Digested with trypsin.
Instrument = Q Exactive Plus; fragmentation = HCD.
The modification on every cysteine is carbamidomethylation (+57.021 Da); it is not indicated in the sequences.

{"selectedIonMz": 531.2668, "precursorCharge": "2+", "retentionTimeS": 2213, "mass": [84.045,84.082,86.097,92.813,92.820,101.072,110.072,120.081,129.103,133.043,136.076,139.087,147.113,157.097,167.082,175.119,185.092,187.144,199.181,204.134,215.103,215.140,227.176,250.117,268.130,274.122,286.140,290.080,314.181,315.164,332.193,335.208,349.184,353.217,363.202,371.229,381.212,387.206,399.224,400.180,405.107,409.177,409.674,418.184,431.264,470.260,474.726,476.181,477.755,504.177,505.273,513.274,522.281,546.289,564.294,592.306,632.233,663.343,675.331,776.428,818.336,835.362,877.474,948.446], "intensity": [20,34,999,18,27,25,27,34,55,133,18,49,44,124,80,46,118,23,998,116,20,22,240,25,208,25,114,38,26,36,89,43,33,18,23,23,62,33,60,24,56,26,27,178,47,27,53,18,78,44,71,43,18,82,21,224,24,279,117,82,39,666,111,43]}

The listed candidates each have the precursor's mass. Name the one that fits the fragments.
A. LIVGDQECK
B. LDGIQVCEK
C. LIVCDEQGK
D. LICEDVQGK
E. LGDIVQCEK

Answer D: LICEDVQGK.

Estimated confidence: secure, 99%
Peaks accounted for: 147.113 = y1+ +K | 204.134 = y2+ +G | 332.193 = y3+ +Q | 431.264 = y4+ +V | 546.289 = y5+ +D | 675.331 = y6+ +E | 835.362 = y7+ +C | 418.184 = y7++ | 948.446 = y8+ +I | 474.726 = y8++ | 227.176 = b2+ +LI | 387.206 = b3+ +C | 129.103 = y1-H2O+ | 314.181 = y3-H2O+ | 315.164 = y3-NH3+ | 818.336 = y7-NH3+ | 409.177 = y7-H2O++ | 409.674 = y7-NH3++ | 199.181 = a2+ | 215.103 = internal DV | 274.122 = internal IC | 290.080 = internal CE | 400.180 = internal DVQG | 405.107 = internal CED | 504.177 = internal CEDV | 84.045 = immonium E-H2O | 84.082 = immonium K-NH3 | 86.097 = immonium L/I | 101.072 = immonium Q | 133.043 = immonium C(cam)